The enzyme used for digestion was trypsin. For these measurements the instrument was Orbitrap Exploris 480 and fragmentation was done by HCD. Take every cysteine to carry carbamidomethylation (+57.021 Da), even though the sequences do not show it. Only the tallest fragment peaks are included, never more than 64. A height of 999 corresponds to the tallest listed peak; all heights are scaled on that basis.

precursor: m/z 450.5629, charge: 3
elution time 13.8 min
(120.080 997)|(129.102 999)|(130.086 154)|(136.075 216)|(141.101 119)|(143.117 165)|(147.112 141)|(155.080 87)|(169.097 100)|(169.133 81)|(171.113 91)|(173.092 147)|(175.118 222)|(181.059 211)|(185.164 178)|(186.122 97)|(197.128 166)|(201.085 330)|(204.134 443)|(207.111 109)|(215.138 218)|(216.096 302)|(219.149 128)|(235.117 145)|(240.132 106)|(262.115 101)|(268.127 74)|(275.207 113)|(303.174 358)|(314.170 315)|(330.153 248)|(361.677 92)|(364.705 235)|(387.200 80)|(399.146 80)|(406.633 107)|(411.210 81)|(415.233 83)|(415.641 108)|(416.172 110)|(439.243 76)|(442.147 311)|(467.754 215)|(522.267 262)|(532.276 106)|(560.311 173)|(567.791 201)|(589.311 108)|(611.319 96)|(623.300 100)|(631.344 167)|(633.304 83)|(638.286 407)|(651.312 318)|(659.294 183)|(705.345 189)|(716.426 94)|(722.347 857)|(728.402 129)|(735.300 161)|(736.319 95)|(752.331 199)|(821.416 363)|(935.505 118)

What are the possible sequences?
  SQAELVAESCKK - very strong, 99%

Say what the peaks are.
147.112: y1, 275.207: y2, 522.267: y4, 651.312: y5, 722.347: y6, 361.677: y6 2+, 821.416: y7, 411.210: y7 2+, 467.754: y8 2+, 532.276: y9 2+, 567.791: y10 2+, 216.096: b2, 416.172: b4, 129.102: y1-H2O, 130.086: y1-NH3, 633.304: y5-H2O, 623.300: y11-NH3 2+, 399.146: b4-NH3, 314.170: int AEL

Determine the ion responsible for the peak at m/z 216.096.
m/z 216.096 is b2: the first 2 residues (SQ), charge 1+.